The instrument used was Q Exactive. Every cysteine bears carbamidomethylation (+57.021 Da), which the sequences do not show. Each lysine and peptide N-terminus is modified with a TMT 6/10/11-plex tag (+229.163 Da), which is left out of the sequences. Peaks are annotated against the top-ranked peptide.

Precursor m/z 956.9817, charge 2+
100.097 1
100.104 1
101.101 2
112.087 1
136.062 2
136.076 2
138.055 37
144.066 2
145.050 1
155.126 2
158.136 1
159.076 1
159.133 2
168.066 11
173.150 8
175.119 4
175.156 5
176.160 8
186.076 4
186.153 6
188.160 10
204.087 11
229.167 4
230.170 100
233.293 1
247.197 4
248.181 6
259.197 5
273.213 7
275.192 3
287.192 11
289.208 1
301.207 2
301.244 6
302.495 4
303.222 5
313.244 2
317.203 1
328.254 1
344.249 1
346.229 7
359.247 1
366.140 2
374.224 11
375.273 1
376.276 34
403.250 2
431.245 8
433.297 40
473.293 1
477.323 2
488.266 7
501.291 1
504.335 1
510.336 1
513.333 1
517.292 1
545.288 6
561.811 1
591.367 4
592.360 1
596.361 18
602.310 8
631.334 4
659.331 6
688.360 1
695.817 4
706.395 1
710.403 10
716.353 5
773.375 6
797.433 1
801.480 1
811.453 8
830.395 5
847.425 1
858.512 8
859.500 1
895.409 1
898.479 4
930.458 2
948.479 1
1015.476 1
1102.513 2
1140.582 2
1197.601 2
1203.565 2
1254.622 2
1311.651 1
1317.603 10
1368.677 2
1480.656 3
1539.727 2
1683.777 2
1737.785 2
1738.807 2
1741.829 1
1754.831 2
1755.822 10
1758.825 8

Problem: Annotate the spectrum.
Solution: 136.08 immonium Y | 230.17 cleaved tag | 259.20 a1 | 287.19 b1 | 346.23 a2 | 359.25 y1-NH3 | 374.22 b2 | 376.28 y1 | 403.25 a3 | 431.25 b3 | 433.30 y2 | 488.27 b4 | 517.29 a5 | 545.29 b5 | 596.36 y3 | 602.31 b6 | 631.33 a7 | 659.33 b7 | 688.36 a8 | 710.40 y4 | 716.35 b8 | 773.38 b9 | 811.45 y5 | 830.40 b10 | 898.48 y6 | 1015.48 b12 | 1102.51 b13 | 1140.58 y9 | 1197.60 y10 | 1203.57 b14 | 1254.62 y11 | 1311.65 y12 | 1317.60 b15 | 1368.68 y13 | 1480.66 b16 | 1539.73 y16

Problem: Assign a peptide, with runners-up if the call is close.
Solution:
- GSGGGGGGGGQGSTNYGK, high, 99%

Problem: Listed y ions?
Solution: y1, y2, y3, y4, y5, y6, y9, y10, y11, y12, y13 and y16.

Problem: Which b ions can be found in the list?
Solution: b1, b2, b3, b4, b5, b6, b7, b8, b9, b10, b12, b13, b14, b15 and b16.

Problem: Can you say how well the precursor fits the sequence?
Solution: That is an error of +2.5 ppm, since the calculated m/z is 956.9793.

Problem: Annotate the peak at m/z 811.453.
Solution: The signal at m/z 811.453 corresponds to y5, namely the last 5 residues (TNYGK), charge 1+.